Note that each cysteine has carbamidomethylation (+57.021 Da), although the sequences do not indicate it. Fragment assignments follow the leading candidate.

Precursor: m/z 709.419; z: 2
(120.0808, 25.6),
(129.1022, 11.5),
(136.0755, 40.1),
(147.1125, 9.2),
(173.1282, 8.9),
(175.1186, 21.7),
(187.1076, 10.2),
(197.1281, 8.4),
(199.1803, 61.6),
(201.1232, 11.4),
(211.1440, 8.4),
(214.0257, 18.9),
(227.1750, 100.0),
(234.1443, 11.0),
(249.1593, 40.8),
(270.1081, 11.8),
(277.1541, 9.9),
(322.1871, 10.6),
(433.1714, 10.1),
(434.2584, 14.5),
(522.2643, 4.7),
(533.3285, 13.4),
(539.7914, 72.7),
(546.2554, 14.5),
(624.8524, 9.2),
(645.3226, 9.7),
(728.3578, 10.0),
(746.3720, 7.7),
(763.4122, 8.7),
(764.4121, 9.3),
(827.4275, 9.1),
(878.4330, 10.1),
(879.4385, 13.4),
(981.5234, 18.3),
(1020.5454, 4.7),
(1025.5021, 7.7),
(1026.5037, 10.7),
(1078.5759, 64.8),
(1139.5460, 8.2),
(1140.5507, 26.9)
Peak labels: y1 +K = 147.1125, y2 +S = 234.1443, y4 +TV = 434.2584, y5 +V = 533.3285, y9 = 981.5234, y10 +P = 1078.5759, y10^2 = 539.7914, b2 +LL = 227.1750, y1-H2O = 129.1022, a2 = 199.1803, VT-CO internal = 173.1282, VS internal = 187.1076, VT internal = 201.1232, LP internal = 211.1440, YI-CO internal = 249.1593, PGD internal = 270.1081, YI internal = 277.1541, PGDY internal = 433.1714, PGDYI internal = 546.2554, PGDYIV internal = 645.3226, immonium Y = 136.0755
Best match: LLLPGDYIVTVSK
Confidence: secure
PTMs: none
Chemical formula: C67H112N14O19
Monoisotopic mass: 1416.8228 Da
Share of listed intensity explained: 71%
Bond coverage: 7 of 12
From protein: Carboxypeptidase D (CPD, A0A2B4RSX0)
Organism: Stylophora pistillata
Precursor neutral mass: 1416.823 Da

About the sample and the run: The proteins underwent trypsin digestion. Measurements were performed with Q Exactive HF as the instrument.